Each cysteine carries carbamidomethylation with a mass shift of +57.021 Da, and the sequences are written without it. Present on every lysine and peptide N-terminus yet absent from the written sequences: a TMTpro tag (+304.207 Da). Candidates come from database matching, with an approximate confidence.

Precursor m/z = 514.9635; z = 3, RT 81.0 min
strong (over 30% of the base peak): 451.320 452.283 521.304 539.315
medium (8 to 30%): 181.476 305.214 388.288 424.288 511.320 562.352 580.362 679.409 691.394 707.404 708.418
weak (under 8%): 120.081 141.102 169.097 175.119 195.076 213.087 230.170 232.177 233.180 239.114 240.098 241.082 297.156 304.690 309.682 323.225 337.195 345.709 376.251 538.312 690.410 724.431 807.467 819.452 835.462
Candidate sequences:
* FSPAQQEK, almost certain
Mods: only the fixed ones
Calculated monoisotopic mass: 1541.8699 Da
Explained intensity: 82%
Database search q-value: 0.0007
Source protein: GTPase-activating protein and VPS9 domain-containing protein 1 (Gapvd1, Q6PAR5)
Protein positions: 226-233
Observed mass: 1541.869 Da
Assignments: {"y1": 451.32, "y2": 580.36, "y3": 708.42, "b1": 452.28, "b2": 539.32, "b4": 707.40, "b5": 835.46, "y2-H2O": 562.35, "y3-H2O": 690.41, "y3-NH3": 691.39, "y3-H2O 2+": 345.71, "y4-NH3": 819.45, "b2-H2O": 521.30, "a1": 424.29, "a2": 511.32, "a4": 679.41, "a5": 807.47, "int PA-CO": 141.10, "int PA": 169.10, "int PAQ": 297.16, "imm(F)": 120.08, "intact tag": 305.21}

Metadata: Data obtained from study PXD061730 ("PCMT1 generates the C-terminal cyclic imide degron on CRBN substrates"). Species in the dataset: Homo sapiens and Mus musculus. Sample details: run type: fraction series; material: hippocampus; tmt channels: wild type and Crbn knockout mice (4 each); fraction: 10. Protease: trypsin. Instrument: Orbitrap Eclipse (fragmentation by HCD).